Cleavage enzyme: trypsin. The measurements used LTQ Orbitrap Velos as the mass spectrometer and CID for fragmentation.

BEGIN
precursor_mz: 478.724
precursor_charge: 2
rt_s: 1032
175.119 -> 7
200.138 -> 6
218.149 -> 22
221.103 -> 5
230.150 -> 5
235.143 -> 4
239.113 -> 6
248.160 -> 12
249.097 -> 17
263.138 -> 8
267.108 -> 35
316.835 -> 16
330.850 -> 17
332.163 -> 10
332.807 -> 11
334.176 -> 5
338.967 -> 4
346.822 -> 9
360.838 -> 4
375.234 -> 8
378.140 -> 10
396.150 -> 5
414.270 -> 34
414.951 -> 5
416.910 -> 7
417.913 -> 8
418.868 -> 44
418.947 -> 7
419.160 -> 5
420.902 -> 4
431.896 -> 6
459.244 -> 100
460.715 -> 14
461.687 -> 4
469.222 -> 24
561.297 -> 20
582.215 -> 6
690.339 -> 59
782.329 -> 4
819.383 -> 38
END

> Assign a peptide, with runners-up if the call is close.
HEEGETVR
Confidence in the match: confident, 99%

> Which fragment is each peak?
175.119	y1
375.234	y3
561.297	y5
690.339	y6
819.383	y7
267.108	b2
396.150	b3
582.215	b5
782.329	b7
249.097	b2-18
378.140	b3-18
239.113	a2

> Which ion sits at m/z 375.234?
Ion y3 is the peak at m/z 375.234: the last 3 residues (TVR), charge 1+.

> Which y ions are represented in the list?
y1, y3, y5, y6 and y7.